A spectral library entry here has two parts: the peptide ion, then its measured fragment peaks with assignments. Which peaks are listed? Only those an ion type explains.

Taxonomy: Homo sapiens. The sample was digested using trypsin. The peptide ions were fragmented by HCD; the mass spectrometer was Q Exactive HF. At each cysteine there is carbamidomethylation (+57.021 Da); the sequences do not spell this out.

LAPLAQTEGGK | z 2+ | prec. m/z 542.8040
1) 101.07 | 12 imm Q
2) 102.06 | 12 imm E
3) 129.10 | 54 y(1)-H2O
4) 130.09 | 17 y(1)-NH3
5) 147.11 | 29 y(1)
6) 157.13 | 36 a(2)
7) 185.13 | 25 b(2)
8) 237.12 | 9 y(5)-H2O++
9) 261.16 | 16 y(3)
10) 282.18 | 18 b(3)
11) 450.74 | 99 y(9)++
12) 491.25 | 22 y(5)
13) 602.28 | 7 y(6)-NH3
14) 619.30 | 15 y(6)
15) 690.34 | 100 y(7)
16) 803.43 | 45 y(8)
17) 900.48 | 38 y(9)
P(correct): 0.99

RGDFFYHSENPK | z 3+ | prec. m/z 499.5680
1) 102.06 | 17 imm E
2) 110.07 | 100 imm H
3) 120.08 | 44 imm F
4) 129.10 | 74 y(1)-H2O
5) 130.09 | 23 y(1)-NH3
6) 136.08 | 72 imm Y
7) 147.11 | 36 y(1)
8) 226.15 | 11 y(2)-H2O
9) 244.17 | 35 y(2)
10) 329.15 | 21 b(3)
11) 356.17 | 8 y(6)++
12) 476.22 | 18 b(4)
13) 574.28 | 28 y(5)
14) 595.29 | 10 a(5)
15) 623.29 | 23 b(5)
16) 627.27 | 11 b(10)++
17) 711.34 | 12 y(6)
18) 758.36 | 18 a(6)
19) 786.35 | 22 b(6)
P(correct): 0.99

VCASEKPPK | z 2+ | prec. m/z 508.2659
1) 102.06 | 13 imm E
2) 129.10 | 100 y(1)-H2O
3) 130.09 | 18 y(1)-NH3
4) 133.04 | 12 imm C(cam)
5) 147.11 | 40 y(1)
6) 226.16 | 8 y(2)-H2O
7) 232.11 | 18 a(2)
8) 244.17 | 16 y(2)
9) 260.11 | 37 b(2)
10) 323.21 | 12 y(3)-H2O
11) 341.22 | 73 y(3)
12) 449.73 | 7 y(8)-H2O++
13) 450.21 | 6 y(8)-NH3++
14) 458.73 | 33 y(8)++
15) 469.31 | 9 y(4)
16) 499.26 | 6 precursor-H2O++
17) 685.39 | 22 y(6)
18) 756.43 | 52 y(7)
19) 916.46 | 11 y(8)
P(correct): 0.99

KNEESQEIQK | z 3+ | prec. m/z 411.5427
1) 101.07 | 25 imm Q
2) 102.06 | 16 imm E
3) 129.10 | 100 y(1)-H2O
4) 130.09 | 40 y(1)-NH3
5) 147.11 | 60 y(1)
6) 226.12 | 7 b(2)-NH3
7) 257.16 | 21 y(2)-H2O
8) 258.14 | 35 y(2)-NH3
9) 275.17 | 21 y(2)
10) 323.18 | 10 y(5)++
11) 372.19 | 9 b(3)
12) 388.26 | 9 y(3)
13) 517.30 | 9 y(4)
14) 628.33 | 7 y(5)-NH3
P(correct): 0.99